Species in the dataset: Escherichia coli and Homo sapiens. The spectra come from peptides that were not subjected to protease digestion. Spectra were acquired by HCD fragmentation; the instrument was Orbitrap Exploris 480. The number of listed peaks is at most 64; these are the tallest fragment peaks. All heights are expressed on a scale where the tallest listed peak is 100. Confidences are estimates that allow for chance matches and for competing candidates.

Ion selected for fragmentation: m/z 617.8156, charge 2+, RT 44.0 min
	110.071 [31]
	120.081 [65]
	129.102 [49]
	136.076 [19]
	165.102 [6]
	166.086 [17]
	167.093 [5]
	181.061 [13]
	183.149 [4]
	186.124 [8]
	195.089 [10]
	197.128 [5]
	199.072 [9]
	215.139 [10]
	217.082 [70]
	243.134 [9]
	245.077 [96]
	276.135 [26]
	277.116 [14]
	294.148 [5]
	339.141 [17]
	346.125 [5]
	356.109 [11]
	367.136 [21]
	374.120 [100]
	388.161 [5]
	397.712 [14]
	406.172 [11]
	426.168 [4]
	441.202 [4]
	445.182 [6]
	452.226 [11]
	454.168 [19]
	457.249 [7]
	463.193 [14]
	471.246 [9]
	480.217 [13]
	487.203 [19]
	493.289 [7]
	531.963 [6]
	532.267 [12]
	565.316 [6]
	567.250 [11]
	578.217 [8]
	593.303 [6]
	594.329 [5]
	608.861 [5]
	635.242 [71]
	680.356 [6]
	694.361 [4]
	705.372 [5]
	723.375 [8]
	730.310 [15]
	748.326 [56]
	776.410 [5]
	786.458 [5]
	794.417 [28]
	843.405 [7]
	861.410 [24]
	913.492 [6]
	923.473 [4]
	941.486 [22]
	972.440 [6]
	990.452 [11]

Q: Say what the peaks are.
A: 166.09 y1 +F, 294.15 y2 +Q, 493.29 b4, 723.38 b6 +TE, 794.42 b7 +A, 397.71 b7^2+, 941.49 b8 +F, 471.25 b8^2+, 276.14 y2-H2O, 277.12 y2-NH3, 705.37 b6-H2O, 776.41 b7-H2O, 923.47 b8-H2O, 913.49 a8, 110.07 Imm-H, 120.08 Imm-F

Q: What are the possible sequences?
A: KQHVTEAFQF
Confidence: 0.99
Likely co-fragmented peptide: DEELLGDGHSY/2 at m/z 617.76, with 245.08 b2, 374.12 b3, 406.17 y3, 463.19 y4, 487.20 b4, 578.22 y5, 635.24 y6, 748.33 y7, 861.41 y8, 990.45 y9